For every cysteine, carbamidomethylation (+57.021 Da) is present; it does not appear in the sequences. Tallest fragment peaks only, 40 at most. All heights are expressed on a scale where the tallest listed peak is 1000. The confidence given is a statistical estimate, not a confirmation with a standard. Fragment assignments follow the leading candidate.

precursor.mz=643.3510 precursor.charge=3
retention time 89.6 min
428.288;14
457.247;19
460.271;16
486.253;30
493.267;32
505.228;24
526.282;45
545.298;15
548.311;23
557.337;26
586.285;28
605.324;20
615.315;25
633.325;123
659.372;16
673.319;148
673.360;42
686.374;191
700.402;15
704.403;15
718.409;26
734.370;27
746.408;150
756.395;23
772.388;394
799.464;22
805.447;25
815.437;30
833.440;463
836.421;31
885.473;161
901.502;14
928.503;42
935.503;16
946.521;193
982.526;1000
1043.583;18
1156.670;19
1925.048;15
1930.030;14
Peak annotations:
ion	m/z
y8	982.526
b7	833.440
y6	772.388
b8	946.521
b6	686.374
y7	885.473
y5	673.319
b8-H2O	928.503
int. PIVSEF	673.360
b7-H2O	815.437
y4	586.285
b5	557.337
a7	805.447
int. VEEF	505.228
y9(2+)	548.311
b10	1156.670
y3	457.247
b9	1043.583
b4	428.288
Best match: SLKVEEFLPIVSEFYK
Probability correct: 0.50
Runners-up: SIKVEEFLPIVSEFYK, 0.50
These differ only by I and L, which have the same mass.

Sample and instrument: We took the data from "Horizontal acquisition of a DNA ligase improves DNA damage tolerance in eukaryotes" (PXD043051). Source organism: Adineta vaga. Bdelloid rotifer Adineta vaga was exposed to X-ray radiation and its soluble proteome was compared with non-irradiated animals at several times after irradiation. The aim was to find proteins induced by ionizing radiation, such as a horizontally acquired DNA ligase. Sample details: material: whole animal soluble protein extract. Protein digestion was performed with trypsin. The instrument used was timsTOF Pro.